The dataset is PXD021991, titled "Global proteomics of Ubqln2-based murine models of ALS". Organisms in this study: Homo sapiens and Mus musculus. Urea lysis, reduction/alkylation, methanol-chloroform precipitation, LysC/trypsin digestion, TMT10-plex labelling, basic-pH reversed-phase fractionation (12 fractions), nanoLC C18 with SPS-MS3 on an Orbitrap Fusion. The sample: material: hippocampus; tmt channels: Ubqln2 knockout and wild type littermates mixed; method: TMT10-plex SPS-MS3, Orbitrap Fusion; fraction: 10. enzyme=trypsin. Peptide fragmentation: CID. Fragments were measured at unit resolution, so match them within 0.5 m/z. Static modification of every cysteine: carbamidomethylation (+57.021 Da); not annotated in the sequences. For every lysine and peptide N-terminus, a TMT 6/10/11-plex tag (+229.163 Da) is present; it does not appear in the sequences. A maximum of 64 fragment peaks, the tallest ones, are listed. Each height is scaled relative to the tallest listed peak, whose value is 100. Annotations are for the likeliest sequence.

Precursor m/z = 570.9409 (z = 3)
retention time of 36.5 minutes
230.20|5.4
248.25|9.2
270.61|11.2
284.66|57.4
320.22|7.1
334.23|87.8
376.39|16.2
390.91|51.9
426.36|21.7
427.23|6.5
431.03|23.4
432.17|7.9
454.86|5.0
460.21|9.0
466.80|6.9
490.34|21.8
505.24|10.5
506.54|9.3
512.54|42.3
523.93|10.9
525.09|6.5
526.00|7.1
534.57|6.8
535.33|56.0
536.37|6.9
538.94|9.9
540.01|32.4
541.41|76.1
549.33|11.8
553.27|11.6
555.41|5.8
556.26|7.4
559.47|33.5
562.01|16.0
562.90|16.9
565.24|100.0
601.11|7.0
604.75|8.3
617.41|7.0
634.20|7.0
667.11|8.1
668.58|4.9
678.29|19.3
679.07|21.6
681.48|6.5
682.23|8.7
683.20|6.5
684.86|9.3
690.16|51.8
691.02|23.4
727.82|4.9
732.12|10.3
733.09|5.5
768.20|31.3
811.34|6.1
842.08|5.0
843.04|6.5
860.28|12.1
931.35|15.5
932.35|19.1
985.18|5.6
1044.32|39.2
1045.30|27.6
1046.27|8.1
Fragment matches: {"b3^2": 284.66, "b4^2": 334.23, "b5^2": 390.91, "b6^2": 426.36, "b2 or y8^2": 431.03, "b7^2": 490.34, "b12^3": 512.54, "b13^3": 541.41, "parent-H2O^3": 565.24, "y6": 601.11, "b4": 667.11, "b10^2": 682.23, "y7": 732.12, "y7 isotope": 733.09, "b12^2": 768.20, "b13^2": 811.34, "y8": 860.28, "y9": 931.35, "y10": 1044.32, "y10 isotope": 1045.30}
Likeliest peptide: SNHVLAQMDHGDSA [almost certain, 99%]
Molecular formula: C67[13C]4H112N21[15N]O25S
Calculated monoisotopic mass: 1709.7994 Da
Mass error: +0.8 ppm
Share of listed intensity explained: 54%
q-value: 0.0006
From protein: RAS guanyl-releasing protein 1 (Rasgrp1, Q9Z1S3)
Location: 782-795
Species: Mus musculus
Measured neutral mass: 1709.801 Da